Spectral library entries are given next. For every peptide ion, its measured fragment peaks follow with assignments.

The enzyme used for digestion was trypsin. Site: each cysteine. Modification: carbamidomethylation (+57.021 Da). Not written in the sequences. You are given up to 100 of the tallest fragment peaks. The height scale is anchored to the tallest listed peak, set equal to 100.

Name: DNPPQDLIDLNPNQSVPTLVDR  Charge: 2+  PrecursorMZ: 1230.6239
175.119	19	y1
212.102	2	internal-NP
226.119	2	internal-PQ
230.077	13	b2
244.092	4	internal-QD
265.845	1	?
290.147	5	y2
294.184	1	?
310.102	2	b3-NH3
312.052	1	?
318.196	1	?
323.172	12	internal-PPQ
330.059	7	?
340.160	3	internal-PNQ
341.146	9	internal-PQD
375.236	1	?
389.215	6	y3
407.154	1	b4-NH3
421.170	2	?
438.199	59	internal-PPQD
454.233	4	internal-PQDL
502.299	2	y4
518.189	1	?
523.286	2	?
533.369	1	?
551.284	16	internal-PPQDL
581.215	1	?
636.360	3	?
650.241	2	b6-NH3
664.367	21	internal-PPQDLI
666.312	2	?
682.371	5	?
700.400	93	y6
763.323	2	b7-NH3
779.391	30	?
780.381	10	?
799.467	7	y7
826.919	2	?
886.499	8	y8
893.440	6	b8
1006.525	12	?
1014.552	3	y9
1129.617	2	?
1225.656	100	y11
1339.702	38	y12
1341.714	2	?
1452.802	17	?
1453.783	10	?
1567.799	25	y14
1680.879	9	y15
1681.907	3	?
1682.888	3	?
1793.978	6	y16
1847.859	2	?
2231.177	11	y20
Estimated probability: 99%

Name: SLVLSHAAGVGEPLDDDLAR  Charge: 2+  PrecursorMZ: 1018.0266
143.225	4	?
147.114	4	?
173.129	20	a2
175.119	35	y1
200.140	11	?
201.124	62	b2
207.089	5	internal-SH-H2O
209.104	9	internal-HA
212.103	5	?
225.098	18	internal-SH
226.119	11	?
228.136	9	internal-AGV
247.463	7	?
271.970	5	?
273.860	5	?
274.628	5	?
300.192	42	b3
312.050	9	?
327.205	11	?
330.060	46	?
352.281	7	?
359.242	60	y3
374.244	6	?
410.026	10	?
428.037	17	?
474.269	31	y4
589.296	58	y5
619.358	33	b6-H2O
708.400	14	b7
779.439	15	b8
812.414	13	?
914.464	91	y8
946.464	9	?
1100.516	91	y10
1199.584	12	y11
1256.613	70	y12
1327.656	100	y13
1398.690	63	y14
1535.739	16	y15
1622.755	11	y16
1816.894	9	y18-H2O
Estimated probability: 99%